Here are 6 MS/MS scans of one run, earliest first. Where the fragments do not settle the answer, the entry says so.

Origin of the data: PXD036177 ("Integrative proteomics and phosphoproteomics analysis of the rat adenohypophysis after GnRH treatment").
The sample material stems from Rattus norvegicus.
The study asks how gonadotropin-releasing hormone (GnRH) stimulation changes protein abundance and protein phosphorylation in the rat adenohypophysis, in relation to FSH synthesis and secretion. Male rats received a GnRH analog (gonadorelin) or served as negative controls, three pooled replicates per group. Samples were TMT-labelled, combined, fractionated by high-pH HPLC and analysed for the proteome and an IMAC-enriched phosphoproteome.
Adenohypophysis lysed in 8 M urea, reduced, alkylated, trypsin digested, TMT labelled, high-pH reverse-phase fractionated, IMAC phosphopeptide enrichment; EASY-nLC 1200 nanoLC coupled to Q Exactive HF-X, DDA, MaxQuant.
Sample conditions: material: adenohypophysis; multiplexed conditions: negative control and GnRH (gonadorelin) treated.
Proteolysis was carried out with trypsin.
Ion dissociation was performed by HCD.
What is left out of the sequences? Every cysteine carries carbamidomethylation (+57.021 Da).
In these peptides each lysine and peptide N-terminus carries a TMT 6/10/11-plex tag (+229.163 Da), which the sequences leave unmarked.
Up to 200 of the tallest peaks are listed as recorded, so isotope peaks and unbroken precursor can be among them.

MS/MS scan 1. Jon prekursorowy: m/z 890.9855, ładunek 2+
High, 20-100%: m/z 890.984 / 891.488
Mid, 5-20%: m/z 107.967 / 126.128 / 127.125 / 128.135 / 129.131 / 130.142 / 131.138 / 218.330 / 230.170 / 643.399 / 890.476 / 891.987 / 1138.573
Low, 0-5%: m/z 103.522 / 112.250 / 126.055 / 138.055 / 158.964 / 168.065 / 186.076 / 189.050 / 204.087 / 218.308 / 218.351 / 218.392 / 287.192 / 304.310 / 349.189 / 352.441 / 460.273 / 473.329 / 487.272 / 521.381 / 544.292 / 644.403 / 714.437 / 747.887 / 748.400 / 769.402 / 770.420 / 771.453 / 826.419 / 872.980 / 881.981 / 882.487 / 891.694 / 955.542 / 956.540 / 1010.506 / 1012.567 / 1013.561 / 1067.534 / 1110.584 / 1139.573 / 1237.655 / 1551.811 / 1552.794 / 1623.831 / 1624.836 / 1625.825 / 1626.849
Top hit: GP(+15.99)SGPQGPSGAP(+15.99)GPK
Est. probability: 75%
Peak identities: 473.329 y2, 643.399 y4, 714.437 y5, 771.453 y6, 955.542 y8, 1012.567 y9, 1237.655 y11, 747.887 y14^2, 287.192 b1, 487.272 b3, 544.292 b4, 769.402 b6, 826.419 b7, 1010.506 b9, 1067.534 b10, 1138.573 b11, 881.981 precursor-18^2, 890.984 precursor^2, 230.170 tag ion, 126.128 reporter ion, 127.125 reporter ion, 128.135 reporter ion, 129.131 reporter ion, 130.142 reporter ion, 131.138 reporter ion, 644.403 y4+i, 891.488 precursor^2+i, 891.987 precursor^2+2i, 956.540 y8+i, 1139.573 b11+i

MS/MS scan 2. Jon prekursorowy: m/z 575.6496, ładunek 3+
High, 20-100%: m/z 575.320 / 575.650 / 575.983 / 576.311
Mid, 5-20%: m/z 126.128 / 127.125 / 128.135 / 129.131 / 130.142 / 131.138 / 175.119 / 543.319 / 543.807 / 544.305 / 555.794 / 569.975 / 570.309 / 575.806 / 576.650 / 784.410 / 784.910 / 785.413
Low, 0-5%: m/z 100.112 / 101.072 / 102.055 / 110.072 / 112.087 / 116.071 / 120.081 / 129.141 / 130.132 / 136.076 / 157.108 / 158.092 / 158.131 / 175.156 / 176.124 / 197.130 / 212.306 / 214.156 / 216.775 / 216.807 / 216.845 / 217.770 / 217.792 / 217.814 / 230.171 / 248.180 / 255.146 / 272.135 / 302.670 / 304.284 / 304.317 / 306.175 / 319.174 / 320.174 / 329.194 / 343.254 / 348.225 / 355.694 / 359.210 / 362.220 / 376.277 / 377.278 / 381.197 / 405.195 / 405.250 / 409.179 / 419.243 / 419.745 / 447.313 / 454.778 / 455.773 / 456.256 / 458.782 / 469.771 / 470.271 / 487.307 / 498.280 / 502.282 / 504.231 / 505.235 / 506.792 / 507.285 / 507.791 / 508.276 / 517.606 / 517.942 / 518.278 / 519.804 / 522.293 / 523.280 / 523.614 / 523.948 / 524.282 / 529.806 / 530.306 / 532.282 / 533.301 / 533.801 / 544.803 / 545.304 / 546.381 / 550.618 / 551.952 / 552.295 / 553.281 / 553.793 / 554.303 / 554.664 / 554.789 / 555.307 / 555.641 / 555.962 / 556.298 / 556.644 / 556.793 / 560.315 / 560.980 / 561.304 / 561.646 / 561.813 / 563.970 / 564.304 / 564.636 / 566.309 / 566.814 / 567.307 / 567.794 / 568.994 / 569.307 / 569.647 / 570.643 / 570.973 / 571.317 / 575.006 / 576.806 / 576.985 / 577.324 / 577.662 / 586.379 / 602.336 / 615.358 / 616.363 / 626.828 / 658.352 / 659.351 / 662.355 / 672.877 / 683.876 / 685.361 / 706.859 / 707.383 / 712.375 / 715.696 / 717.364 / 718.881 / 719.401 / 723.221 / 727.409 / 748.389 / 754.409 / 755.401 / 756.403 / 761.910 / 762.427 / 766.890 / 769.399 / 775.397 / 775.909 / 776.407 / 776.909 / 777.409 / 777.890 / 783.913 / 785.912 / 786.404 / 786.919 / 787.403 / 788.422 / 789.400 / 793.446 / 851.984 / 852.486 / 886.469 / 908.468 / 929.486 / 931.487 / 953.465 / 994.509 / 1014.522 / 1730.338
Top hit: EKAEGDAAALNR with a sodium ion in place of a proton (+21.982 Da); the site is not settled
Est. probability: 90%
Peak identities: 175.119 y1, 615.358 y6, 672.877 y11^2, 381.197 b1, 405.250 b3^2, 469.771 b4^2, 498.280 b5^2, 555.794 b6^2, 626.828 b8^2, 662.355 b9^2, 775.909 b11^2, 157.108 y1-18, 158.092 y1-17, 272.135 y2-17, 456.256 y4-17, 712.375 y7-18, 769.399 y8-18, 569.647 precursor-18^3, 569.975 precursor-17^3, 575.650 precursor^3, 102.055 imm E, 112.087 imm R-17, 230.171 tag ion, 126.128 reporter ion, 127.125 reporter ion, 128.135 reporter ion, 129.131 reporter ion, 129.141 reporter ion, 130.132 reporter ion, 130.142 reporter ion, 131.138 reporter ion, 176.124 y1+i, 470.271 b4^2+i, 556.298 b6^2+i, 570.309 precursor-17^3+i, 570.643 precursor-17^3+2i, 570.973 precursor-17^3+3i, 575.983 precursor^3+i, 576.311 precursor^3+2i, 576.650 precursor^3+3i, 616.363 y6+i, 776.407 b11^2+i, 776.909 b11^2+2i, 777.409 b11^2+3i

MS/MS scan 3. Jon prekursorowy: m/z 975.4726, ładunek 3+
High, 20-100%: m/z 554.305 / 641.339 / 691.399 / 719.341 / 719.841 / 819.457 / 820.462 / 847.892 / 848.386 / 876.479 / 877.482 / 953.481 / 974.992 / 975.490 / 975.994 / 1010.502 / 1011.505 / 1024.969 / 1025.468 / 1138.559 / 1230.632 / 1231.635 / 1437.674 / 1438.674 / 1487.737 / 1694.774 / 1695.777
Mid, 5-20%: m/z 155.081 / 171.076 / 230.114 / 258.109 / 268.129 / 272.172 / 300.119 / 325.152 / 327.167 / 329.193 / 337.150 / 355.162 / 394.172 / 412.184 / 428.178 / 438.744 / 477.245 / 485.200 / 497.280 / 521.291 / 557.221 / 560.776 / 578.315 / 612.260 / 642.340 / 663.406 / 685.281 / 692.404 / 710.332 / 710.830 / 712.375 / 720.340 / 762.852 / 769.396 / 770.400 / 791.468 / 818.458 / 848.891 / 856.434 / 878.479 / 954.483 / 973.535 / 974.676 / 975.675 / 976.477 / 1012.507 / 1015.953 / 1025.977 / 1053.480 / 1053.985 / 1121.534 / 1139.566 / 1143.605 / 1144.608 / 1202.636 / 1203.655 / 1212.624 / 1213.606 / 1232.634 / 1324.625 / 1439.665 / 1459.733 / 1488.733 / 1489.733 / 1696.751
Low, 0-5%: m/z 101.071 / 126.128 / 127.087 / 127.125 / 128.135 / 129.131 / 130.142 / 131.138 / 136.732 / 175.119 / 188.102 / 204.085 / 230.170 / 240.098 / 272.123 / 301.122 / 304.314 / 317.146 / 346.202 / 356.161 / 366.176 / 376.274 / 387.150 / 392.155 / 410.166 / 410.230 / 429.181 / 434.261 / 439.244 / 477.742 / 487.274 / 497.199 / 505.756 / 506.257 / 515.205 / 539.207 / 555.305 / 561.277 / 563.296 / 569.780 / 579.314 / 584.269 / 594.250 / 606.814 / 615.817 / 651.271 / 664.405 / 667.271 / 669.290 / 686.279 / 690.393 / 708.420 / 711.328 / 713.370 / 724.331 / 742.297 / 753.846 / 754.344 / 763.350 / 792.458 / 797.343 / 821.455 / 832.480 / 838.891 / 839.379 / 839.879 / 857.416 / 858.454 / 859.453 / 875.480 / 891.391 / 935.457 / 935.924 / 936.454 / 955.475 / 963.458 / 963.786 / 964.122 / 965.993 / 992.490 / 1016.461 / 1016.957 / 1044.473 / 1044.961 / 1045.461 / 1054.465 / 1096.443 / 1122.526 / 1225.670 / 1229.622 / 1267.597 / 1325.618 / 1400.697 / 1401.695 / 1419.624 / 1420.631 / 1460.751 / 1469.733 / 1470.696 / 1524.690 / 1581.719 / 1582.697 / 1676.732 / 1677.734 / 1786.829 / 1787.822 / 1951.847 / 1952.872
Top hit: GFSGLQGPP(+15.99)GSP(+15.99)GSP(+15.99)GEQGPSGASGPAGPR
Est. probability: 75%
Peak identities: 175.119 y1, 272.172 y2, 329.193 y3, 497.280 y5, 554.305 y6, 641.339 y7, 712.375 y8, 769.396 y9, 856.434 y10, 953.481 y11, 477.245 y11^2, 1010.502 y12, 505.756 y12^2, 1138.559 y13, 569.780 y13^2, 1267.597 y14, 1324.625 y15, 1437.674 y16, 719.341 y16^2, 762.852 y17^2, 1581.719 y18, 1694.774 y19, 847.892 y19^2, 1024.969 y23^2, 1053.480 y24^2, 434.261 b2, 521.291 b3, 578.315 b4, 691.399 b5, 819.457 b6, 876.479 b7, 973.535 b8, 1143.605 b10, 1230.632 b11, 1400.697 b13, 1487.737 b14, 1786.829 b17, 936.454 y11-17, 992.490 y12-18, 1121.534 y13-17, 560.776 y13-18^2, 710.332 y16-18^2, 710.830 y16-17^2, 753.846 y17-18^2, 838.891 y19-18^2, 839.379 y19-17^2, 1015.953 y23-18^2, 1044.473 y24-18^2, 1044.961 y24-17^2, 1212.624 b11-18, 1213.606 b11-17, 1469.733 b14-18, 1470.696 b14-17, 663.406 a5, 1202.636 a11, 1459.733 a14, 127.087 int. GP-28, 155.081 int. GP, 171.076 int. P(+15.99)G, 230.114 int. EQ-28, 240.098 int. EQ-18, 258.109 int. EQ, 268.129 int. GPP(+15.99), 300.119 int. P(+15.99)GE, 325.152 int. GPP(+15.99)G, 355.162 int. PP(+15.99)GS, 387.150 int. SP(+15.99)GE, 412.184 int. EQGP, 428.178 int. P(+15.99)GEQ, 485.200 int. P(+15.99)GEQG, 557.221 int. P(+15.99)GSP(+15.99)GE, 101.071 imm Q, 230.170 tag ion, 126.128 reporter ion, 127.125 reporter ion, 128.135 reporter ion, 129.131 reporter ion, 130.142 reporter ion, 131.138 reporter ion, 301.122 int. P(+15.99)GE+i, 356.161 int. PP(+15.99)GS+i, 429.181 int. P(+15.99)GEQ+i, 477.742 y11^2+i, 506.257 y12^2+i, 555.305 y6+i, 561.277 y13-18^2+i, 579.314 b4+i, 642.340 y7+i, 664.405 a5+i, 692.404 b5+i, 711.328 y16-17^2+i, 719.841 y16^2+i, 720.340 y16^2+2i, 754.344 y17-18^2+i, 763.350 y17^2+i, 770.400 y9+i, 820.462 b6+i, 839.879 y19-17^2+i, 848.386 y19^2+i, 848.891 y19^2+2i, 877.482 b7+i, 878.479 b7+2i, 954.483 y11+i, 1011.505 y12+i, 1012.507 y12+2i, 1016.461 y23-18^2+i, 1016.957 y23-18^2+2i, 1025.468 y23^2+i, 1025.977 y23^2+2i, 1045.461 y24-17^2+i, 1053.985 y24^2+i, 1139.566 y13+i, 1144.608 b10+i, 1231.635 b11+i, 1232.634 b11+2i, 1325.618 y15+i, 1401.695 b13+i, 1438.674 y16+i, 1439.665 y16+2i, 1488.733 b14+i, 1489.733 b14+2i, 1695.777 y19+i, 1787.822 b17+i

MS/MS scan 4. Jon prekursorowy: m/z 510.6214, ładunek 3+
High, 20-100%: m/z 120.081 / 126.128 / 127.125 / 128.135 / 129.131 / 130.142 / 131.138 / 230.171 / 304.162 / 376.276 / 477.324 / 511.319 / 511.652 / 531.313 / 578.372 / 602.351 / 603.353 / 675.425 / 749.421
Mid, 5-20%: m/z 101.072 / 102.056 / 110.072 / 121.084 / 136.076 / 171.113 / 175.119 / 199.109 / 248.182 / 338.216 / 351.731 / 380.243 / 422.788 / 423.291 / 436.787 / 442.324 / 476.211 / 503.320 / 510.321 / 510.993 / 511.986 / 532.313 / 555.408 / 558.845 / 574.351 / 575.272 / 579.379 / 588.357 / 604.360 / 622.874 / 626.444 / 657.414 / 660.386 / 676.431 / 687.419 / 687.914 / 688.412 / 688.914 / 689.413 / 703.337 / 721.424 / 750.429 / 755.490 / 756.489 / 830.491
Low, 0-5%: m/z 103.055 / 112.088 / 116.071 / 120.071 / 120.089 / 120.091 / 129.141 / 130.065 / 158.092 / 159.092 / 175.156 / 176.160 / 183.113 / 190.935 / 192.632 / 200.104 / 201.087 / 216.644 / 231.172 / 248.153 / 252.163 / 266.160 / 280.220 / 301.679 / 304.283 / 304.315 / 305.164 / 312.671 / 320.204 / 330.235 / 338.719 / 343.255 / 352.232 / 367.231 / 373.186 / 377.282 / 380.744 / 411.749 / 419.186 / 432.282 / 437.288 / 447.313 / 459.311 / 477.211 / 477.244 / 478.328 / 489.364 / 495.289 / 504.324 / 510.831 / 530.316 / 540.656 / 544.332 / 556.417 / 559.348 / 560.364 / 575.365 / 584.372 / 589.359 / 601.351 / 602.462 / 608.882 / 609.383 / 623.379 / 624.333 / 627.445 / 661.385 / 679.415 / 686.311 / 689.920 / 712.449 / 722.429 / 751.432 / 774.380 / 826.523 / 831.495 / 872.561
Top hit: LVIAEAQVGDER with an M+1 precursor
Est. probability: 90%
Calculated monoisotopic mass: 1527.8460 Da
Intensity explained: 25%
Residues whose order the peaks leave open: Q7-V8
Peak identities: 175.119 y1, 304.162 y2, 419.186 y3, 476.211 y4, 703.337 y6, 774.380 y7, 343.255 b1, 442.324 b2, 555.408 b3, 626.444 b4, 755.490 b5, 826.523 b6, 158.092 y1-17, 686.311 y6-17, 101.072 imm Q, 102.056 imm E, 112.088 imm R-17, 230.171 tag ion, 126.128 reporter ion, 127.125 reporter ion, 128.135 reporter ion, 129.131 reporter ion, 129.141 reporter ion, 130.142 reporter ion, 131.138 reporter ion, 231.172 tag ion+i, 305.164 y2+i, 477.211 y4+i, 556.417 b3+i, 627.445 b4+i, 756.489 b5+i

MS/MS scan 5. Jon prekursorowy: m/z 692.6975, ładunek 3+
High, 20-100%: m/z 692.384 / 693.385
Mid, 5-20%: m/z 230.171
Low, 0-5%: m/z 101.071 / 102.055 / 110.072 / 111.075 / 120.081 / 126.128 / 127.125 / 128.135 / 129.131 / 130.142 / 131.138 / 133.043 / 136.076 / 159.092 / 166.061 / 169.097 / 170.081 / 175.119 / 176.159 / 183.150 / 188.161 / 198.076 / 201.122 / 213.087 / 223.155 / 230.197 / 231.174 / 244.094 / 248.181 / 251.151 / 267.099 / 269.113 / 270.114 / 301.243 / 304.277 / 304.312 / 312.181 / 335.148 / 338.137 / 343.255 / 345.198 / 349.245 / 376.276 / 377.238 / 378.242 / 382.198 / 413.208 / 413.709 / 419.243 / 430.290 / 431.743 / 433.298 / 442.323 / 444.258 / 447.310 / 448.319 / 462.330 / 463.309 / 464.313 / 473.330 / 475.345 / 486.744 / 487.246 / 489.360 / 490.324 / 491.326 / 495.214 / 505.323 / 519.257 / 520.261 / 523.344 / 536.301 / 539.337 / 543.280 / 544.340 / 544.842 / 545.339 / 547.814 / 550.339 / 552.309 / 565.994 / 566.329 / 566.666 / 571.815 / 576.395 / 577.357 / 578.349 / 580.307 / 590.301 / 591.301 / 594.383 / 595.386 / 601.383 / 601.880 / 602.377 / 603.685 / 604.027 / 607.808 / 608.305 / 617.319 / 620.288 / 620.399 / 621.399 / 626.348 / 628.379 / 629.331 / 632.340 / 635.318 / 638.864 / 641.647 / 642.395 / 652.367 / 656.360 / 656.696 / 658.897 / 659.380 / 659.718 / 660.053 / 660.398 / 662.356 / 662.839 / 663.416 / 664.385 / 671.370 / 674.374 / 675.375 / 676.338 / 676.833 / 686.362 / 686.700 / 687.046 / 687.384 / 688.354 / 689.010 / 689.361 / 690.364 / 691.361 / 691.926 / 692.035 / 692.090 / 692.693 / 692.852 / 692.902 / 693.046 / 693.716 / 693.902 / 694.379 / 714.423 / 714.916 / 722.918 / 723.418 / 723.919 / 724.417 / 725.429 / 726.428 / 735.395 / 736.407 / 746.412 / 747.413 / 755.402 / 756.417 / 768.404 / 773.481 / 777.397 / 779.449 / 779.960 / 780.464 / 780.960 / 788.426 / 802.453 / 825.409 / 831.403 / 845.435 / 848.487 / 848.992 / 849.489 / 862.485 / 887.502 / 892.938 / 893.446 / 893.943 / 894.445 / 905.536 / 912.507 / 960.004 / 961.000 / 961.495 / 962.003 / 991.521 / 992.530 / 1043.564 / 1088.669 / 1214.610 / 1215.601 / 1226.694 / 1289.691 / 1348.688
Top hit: N(+0.98)NGTAHFLEHMAFK
Est. probability: 85%
Lower-ranked matches: NN(+0.98)GTAHFLEHMAFK, 10%
Calculated monoisotopic mass: 2075.0664 Da
Intensity explained: 20%
Residues whose order the peaks leave open: N2-T4
Peak identities under the best match: 376.276 y1, 523.344 y2, 594.383 y3, 725.429 y4, 862.485 y5, 431.743 y5^2, 991.521 y6, 626.348 y8^2, 345.198 b1, 617.319 b4, 688.354 b5, 825.409 b6, 413.208 b6^2, 486.744 b7^2, 543.280 b8^2, 1214.610 b9, 607.808 b9^2, 676.338 b10^2, 577.357 y3-17, 686.362 y9-17^2, 102.055 imm E, 110.072 imm H, 120.081 imm F, 230.171 tag ion, 126.128 reporter ion, 127.125 reporter ion, 128.135 reporter ion, 129.131 reporter ion, 130.142 reporter ion, 131.138 reporter ion, 111.075 imm H+i, 231.174 tag ion+i, 413.709 b6^2+i, 487.246 b7^2+i, 595.386 y3+i, 608.305 b9^2+i, 676.833 b10^2+i, 689.361 b5+i, 690.364 b5+2i, 691.361 b5+3i, 726.428 y4+i, 992.530 y6+i

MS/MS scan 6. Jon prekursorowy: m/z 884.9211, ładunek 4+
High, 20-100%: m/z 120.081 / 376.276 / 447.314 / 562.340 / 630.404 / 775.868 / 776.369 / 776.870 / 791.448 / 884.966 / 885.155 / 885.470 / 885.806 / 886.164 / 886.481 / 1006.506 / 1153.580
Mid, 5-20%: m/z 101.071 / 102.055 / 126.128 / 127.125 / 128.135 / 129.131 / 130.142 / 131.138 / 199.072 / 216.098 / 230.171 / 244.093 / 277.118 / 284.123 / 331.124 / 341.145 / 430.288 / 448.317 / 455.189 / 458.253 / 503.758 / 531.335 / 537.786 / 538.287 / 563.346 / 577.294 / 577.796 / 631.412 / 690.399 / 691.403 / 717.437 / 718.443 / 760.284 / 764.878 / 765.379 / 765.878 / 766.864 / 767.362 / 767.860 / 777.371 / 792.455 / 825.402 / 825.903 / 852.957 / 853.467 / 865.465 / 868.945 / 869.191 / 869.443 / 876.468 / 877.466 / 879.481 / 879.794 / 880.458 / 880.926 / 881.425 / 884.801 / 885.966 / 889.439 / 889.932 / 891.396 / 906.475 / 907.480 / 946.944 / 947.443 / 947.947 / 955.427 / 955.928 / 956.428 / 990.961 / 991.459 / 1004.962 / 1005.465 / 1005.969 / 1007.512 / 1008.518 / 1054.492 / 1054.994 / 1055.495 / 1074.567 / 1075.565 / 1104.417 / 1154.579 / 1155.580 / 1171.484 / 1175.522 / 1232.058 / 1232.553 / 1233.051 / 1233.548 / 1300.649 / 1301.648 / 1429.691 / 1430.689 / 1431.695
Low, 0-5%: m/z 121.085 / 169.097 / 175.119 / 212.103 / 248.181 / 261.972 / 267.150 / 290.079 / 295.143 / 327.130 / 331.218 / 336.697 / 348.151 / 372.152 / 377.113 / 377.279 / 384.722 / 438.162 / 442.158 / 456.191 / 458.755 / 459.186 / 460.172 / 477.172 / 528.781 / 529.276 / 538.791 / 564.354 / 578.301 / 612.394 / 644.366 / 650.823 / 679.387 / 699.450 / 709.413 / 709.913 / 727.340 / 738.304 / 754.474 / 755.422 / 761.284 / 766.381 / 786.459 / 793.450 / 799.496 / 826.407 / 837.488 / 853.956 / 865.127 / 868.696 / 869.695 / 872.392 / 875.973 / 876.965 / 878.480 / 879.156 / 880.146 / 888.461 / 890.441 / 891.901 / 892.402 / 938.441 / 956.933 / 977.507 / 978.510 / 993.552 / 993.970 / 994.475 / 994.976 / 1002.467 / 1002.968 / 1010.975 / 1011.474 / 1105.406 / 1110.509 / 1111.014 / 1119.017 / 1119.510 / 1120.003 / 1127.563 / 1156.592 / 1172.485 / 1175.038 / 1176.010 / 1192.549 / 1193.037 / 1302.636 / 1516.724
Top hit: no peptide assigned